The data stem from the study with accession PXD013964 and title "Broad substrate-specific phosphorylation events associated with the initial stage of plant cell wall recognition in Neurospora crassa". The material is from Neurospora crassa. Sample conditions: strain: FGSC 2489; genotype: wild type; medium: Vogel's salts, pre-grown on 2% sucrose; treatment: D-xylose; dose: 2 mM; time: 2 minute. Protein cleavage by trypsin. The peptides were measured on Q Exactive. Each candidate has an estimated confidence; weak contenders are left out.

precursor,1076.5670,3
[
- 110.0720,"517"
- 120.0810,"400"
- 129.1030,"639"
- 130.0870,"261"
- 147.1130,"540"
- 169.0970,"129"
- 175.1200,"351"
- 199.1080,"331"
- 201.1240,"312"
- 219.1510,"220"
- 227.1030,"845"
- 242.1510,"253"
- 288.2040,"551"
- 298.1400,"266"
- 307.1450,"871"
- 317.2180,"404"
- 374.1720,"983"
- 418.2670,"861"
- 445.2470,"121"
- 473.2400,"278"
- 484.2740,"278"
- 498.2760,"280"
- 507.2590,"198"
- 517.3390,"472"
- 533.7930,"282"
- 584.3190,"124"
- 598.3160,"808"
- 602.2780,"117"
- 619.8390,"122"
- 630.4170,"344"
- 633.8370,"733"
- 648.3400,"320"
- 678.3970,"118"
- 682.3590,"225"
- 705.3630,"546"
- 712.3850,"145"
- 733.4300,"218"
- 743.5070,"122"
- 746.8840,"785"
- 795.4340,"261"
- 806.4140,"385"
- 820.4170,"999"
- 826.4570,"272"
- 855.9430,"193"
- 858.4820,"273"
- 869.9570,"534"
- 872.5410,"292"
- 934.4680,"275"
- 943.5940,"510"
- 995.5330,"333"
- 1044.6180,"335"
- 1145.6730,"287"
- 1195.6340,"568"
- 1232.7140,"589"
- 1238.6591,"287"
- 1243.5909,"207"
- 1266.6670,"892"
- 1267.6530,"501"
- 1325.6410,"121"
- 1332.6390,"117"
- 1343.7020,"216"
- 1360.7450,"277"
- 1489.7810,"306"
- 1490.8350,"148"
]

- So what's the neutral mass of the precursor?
  It is 3226.679 Da, since (m/z − 1.00728) × 3 gives that value.

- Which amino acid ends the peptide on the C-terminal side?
  K (lysine).

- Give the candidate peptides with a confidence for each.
  TDKFRPIHAEAPEFVEQSTTAEILVTGIK
Est. probability: 0.99

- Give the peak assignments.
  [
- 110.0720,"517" H immonium
- 120.0810,"400" F immonium
- 129.1030,"639" y1-H2O
- 130.0870,"261" y1-NH3
- 147.1130,"540" y1
- 169.0970,"129" int. AP
- 175.1200,"351" unknown
- 199.1080,"331" int. PE-CO
- 201.1240,"312" y4-NH3 2+
- 219.1510,"220" unknown
- 227.1030,"845" int. PE
- 242.1510,"253" unknown
- 288.2040,"551" unknown
- 298.1400,"266" int. EAP
- 307.1450,"871" unknown
- 317.2180,"404" y3
- 374.1720,"983" int. PEF
- 418.2670,"861" y4
- 445.2470,"121" unknown
- 473.2400,"278" int. PEFV
- 484.2740,"278" unknown
- 498.2760,"280" b8 2+
- 507.2590,"198" unknown
- 517.3390,"472" y5
- 533.7930,"282" b9 2+
- 584.3190,"124" unknown
- 598.3160,"808" b10 2+
- 602.2780,"117" unknown
- 619.8390,"122" unknown
- 630.4170,"344" y6
- 633.8370,"733" b11 2+
- 648.3400,"320" b5
- 678.3970,"118" unknown
- 682.3590,"225" b12 2+
- 705.3630,"546" unknown
- 712.3850,"145" unknown
- 733.4300,"218" unknown
- 743.5070,"122" y7
- 746.8840,"785" b13 2+
- 795.4340,"261" unknown
- 806.4140,"385" unknown
- 820.4170,"999" b14 2+
- 826.4570,"272" unknown
- 855.9430,"193" unknown
- 858.4820,"273" b7
- 869.9570,"534" b15 2+
- 872.5410,"292" y8
- 934.4680,"275" b16 2+
- 943.5940,"510" y9
- 995.5330,"333" b8
- 1044.6180,"335" y10
- 1145.6730,"287" y11
- 1195.6340,"568" b10
- 1232.7140,"589" y12
- 1238.6591,"287" a11
- 1243.5909,"207" unknown
- 1266.6670,"892" b11
- 1267.6530,"501" unknown
- 1325.6410,"121" unknown
- 1332.6390,"117" unknown
- 1343.7020,"216" unknown
- 1360.7450,"277" y13
- 1489.7810,"306" unknown
- 1490.8350,"148" unknown
]

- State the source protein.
  ATP synthase subunit beta, mitochondrial (atp-2, P23704), residues 149 to 177.

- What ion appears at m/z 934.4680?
  m/z 934.4680 is identified as b16 2+, representing the first 16 residues (TDKFRPIHAEAPEFVE), charge 2+.

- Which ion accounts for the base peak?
  The ion b14 2+ accounts for m/z 820.4170: the first 14 residues (TDKFRPIHAEAPEF), charge 2+.

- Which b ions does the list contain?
  b5, b7, b8, b9, b10, b11, b12, b13, b14, b15 and b16.